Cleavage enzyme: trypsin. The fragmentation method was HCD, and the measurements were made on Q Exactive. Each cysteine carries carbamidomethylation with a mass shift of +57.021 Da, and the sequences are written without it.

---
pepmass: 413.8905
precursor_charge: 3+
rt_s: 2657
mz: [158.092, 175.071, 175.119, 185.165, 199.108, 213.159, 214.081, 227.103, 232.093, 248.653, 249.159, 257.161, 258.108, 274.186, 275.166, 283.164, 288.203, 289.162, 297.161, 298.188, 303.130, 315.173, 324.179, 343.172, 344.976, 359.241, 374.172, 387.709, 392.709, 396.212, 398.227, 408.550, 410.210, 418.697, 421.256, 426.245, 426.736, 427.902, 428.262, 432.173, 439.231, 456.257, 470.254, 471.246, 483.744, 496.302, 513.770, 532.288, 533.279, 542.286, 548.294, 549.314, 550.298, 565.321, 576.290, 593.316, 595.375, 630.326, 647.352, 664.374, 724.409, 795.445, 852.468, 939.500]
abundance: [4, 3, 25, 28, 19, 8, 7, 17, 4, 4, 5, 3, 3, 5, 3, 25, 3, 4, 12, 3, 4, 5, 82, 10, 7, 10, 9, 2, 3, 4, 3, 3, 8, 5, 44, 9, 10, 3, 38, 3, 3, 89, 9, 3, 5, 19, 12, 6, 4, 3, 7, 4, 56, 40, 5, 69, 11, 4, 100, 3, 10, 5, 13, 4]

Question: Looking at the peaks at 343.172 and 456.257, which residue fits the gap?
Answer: Measured gap 113.085 versus residue mass 113.084: a match to leucine or isoleucine (L/I).

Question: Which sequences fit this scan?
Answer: REGLHPEFVR
P(correct): 0.99

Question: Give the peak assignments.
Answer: [(158.092, "y(1)-NH3"), (175.119, "y(1)"), (199.108, "internal-PE-CO"), (227.103, "internal-PE"), (257.161, "y(2)-NH3"), (274.186, "y(2)"), (297.161, "b(5) 2+"), (324.179, "y(5) 2+"), (343.172, "b(3)"), (374.172, "internal-PEF"), (392.709, "y(6) 2+"), (410.210, "b(7) 2+"), (421.256, "y(3)"), (428.262, "a(4)"), (439.231, "b(4)-NH3"), (456.257, "b(4)"), (483.744, "b(8) 2+"), (532.288, "y(4)-H2O"), (533.279, "b(9) 2+"), (542.286, "y(9) 2+"), (550.298, "y(4)"), (565.321, "a(5)"), (576.290, "b(5)-NH3"), (593.316, "b(5)"), (630.326, "y(5)-NH3"), (647.352, "y(5)")]
Apparently also in the isolation window: VLSSGAEVHAIR, 3+, precursor 413.57. Ions: b(2) 213.159, y(2) 288.203, y(3) 359.241, y(4) 496.302, y(6) 724.409, y(7) 795.445, y(8) 852.468, y(9) 939.500